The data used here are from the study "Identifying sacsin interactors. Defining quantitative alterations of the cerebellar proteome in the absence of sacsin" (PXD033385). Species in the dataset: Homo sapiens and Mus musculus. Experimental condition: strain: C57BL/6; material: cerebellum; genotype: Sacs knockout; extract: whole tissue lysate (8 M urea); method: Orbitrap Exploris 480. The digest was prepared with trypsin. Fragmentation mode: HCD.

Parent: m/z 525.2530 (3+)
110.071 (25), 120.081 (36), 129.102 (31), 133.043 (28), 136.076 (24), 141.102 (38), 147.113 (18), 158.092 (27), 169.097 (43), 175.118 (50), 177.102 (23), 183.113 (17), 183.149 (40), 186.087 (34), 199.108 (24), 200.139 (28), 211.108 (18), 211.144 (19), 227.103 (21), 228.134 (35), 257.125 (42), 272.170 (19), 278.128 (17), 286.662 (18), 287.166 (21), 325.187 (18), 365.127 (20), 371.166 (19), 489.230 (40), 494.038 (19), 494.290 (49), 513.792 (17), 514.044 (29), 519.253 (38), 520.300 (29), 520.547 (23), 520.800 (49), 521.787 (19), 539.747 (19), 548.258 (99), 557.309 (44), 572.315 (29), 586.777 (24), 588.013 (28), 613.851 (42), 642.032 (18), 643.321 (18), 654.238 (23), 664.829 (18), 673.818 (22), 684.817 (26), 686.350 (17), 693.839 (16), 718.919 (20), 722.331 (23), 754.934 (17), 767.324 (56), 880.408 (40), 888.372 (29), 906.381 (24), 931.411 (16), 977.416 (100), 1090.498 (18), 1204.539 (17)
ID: INAANIAT(+27.99)DDERDK 35%; another sequence or form 65%
Neutral mass: 1572.737 Da
Peaks accounted for:
m/z 147.113: y1
m/z 906.381: y7
m/z 977.416: y8
m/z 1090.498: y9
m/z 1204.539: y10
m/z 673.818: y12^2+
m/z 228.134: b2
m/z 129.102: y1-H2O
m/z 888.372: y7-H2O
m/z 211.108: b2-NH3
m/z 200.139: a2
m/z 519.253: p-H2O^3+